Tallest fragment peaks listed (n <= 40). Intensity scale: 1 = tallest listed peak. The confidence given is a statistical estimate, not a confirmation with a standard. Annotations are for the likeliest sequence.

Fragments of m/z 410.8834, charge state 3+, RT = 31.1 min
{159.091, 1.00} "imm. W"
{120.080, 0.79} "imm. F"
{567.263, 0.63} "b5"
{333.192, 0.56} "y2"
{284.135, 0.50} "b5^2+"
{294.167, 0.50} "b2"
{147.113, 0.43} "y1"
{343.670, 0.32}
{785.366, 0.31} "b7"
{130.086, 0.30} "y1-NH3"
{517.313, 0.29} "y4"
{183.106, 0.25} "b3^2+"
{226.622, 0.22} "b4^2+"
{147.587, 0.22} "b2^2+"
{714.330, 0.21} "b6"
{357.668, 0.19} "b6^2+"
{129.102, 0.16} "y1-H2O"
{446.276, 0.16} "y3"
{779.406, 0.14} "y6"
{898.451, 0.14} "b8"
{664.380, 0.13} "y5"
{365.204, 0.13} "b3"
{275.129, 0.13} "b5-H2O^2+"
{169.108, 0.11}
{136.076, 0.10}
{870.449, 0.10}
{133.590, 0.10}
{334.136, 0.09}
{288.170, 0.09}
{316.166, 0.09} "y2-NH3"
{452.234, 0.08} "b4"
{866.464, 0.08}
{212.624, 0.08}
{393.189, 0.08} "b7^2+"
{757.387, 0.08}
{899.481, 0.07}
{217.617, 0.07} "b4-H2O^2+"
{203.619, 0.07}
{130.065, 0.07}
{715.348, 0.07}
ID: RHASDFALWK
Chance of being right: 0.99
Other contenders: nothing close
PTMs: none; Precursor mass error: -1.8 ppm; Share of listed intensity explained: 84%; Cleavages seen: 8 of 9; Protein match: Probable cysteine--tRNA ligase, mitochondrial (CARS2, Q9HA77); Protein positions: 224-233; Organism: Homo sapiens; Neutral mass: 1229.628 Da; Residues whose order the peaks leave open: R1-H2

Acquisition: The sample material stems from Homo sapiens. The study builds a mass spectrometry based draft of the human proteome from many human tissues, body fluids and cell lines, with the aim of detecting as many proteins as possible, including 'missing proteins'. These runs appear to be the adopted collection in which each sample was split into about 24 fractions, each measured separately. Digested with trypsin. How were the ions fragmented? By HCD.